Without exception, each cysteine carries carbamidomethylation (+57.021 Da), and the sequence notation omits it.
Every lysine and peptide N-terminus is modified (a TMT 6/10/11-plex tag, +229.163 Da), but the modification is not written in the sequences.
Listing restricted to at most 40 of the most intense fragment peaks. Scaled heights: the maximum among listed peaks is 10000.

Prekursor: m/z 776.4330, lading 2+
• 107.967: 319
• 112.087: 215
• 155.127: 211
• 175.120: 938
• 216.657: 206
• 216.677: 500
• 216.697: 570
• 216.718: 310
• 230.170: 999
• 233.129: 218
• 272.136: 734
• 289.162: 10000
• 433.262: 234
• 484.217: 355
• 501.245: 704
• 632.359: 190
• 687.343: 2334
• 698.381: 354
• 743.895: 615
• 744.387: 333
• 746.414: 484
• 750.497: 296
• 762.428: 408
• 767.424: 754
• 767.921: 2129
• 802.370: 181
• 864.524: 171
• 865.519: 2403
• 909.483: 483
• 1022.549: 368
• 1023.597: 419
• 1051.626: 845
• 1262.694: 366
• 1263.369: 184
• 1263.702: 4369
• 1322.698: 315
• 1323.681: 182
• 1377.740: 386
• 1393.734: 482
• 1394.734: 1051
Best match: YKDSVPDNR
Probability: 0.98
PTMs: only the fixed ones | Theoretical neutral mass: 1550.8459 Da | Precursor mass error: +3.6 ppm | Intensity explained: 76% | Bond coverage: 5 of 8 | Measured neutral mass: 1550.851 Da
Fragment annotation:
• 107.967: 319 [unknown]
• 112.087: 215 [Imm-R-NH3]
• 155.127: 211 [unknown]
• 175.120: 938 [y1]
• 216.657: 206 [unknown]
• 216.677: 500 [unknown]
• 216.697: 570 [unknown]
• 216.718: 310 [unknown]
• 230.170: 999 [cleaved tag]
• 233.129: 218 [unknown]
• 272.136: 734 [y2-NH3]
• 289.162: 10000 [y2]
• 433.262: 234 [unknown]
• 484.217: 355 [y4-NH3]
• 501.245: 704 [y4]
• 632.359: 190 [b7^2]
• 687.343: 2334 [y6]
• 698.381: 354 [unknown]
• 743.895: 615 [unknown]
• 744.387: 333 [unknown]
• 746.414: 484 [unknown]
• 750.497: 296 [b2]
• 762.428: 408 [unknown]
• 767.424: 754 [precursor-H2O^2]
• 767.921: 2129 [precursor-NH3^2]
• 802.370: 181 [y7]
• 864.524: 171 [unknown]
• 865.519: 2403 [b3]
• 909.483: 483 [unknown]
• 1022.549: 368 [unknown]
• 1023.597: 419 [unknown]
• 1051.626: 845 [b5]
• 1262.694: 366 [unknown]
• 1263.369: 184 [unknown]
• 1263.702: 4369 [b7]
• 1322.698: 315 [unknown]
• 1323.681: 182 [unknown]
• 1377.740: 386 [b8]
• 1393.734: 482 [unknown]
• 1394.734: 1051 [unknown]

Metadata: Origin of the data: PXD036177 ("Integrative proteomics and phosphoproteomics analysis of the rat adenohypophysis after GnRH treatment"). Sample origin: Rattus norvegicus. Experimental condition: material: adenohypophysis; multiplexed conditions: negative control and GnRH (gonadorelin) treated. Digestion was done with trypsin. Fragmentation by HCD; spectra measured on Q Exactive HF.